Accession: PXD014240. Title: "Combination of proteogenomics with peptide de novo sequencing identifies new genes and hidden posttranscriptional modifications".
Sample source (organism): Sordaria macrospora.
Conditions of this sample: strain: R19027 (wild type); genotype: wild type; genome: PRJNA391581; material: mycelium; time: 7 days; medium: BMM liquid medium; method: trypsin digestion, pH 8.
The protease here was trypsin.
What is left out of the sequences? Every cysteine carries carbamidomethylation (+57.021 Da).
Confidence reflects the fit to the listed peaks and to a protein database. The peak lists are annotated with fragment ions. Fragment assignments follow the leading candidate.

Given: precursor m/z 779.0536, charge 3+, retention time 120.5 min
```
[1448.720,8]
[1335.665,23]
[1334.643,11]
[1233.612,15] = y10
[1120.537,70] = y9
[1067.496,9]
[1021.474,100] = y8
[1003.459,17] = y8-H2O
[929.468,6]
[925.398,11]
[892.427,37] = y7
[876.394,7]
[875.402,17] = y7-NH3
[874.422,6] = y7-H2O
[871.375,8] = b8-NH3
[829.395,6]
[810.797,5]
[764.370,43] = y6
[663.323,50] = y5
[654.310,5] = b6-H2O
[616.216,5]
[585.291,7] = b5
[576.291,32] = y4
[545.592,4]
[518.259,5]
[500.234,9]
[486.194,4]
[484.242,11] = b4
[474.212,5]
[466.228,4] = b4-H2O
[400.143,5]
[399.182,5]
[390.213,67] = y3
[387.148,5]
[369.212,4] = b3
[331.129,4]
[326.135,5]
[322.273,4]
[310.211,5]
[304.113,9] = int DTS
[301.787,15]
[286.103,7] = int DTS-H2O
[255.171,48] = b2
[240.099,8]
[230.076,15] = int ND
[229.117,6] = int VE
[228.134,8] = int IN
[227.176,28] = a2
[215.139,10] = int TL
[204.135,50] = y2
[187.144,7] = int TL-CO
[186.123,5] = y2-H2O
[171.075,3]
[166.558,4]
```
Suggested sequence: [+27.9949]-LINDTSDTLTLVEQTSWWGK
Match confidence: 80%
Alternatives: something unlisted [20%]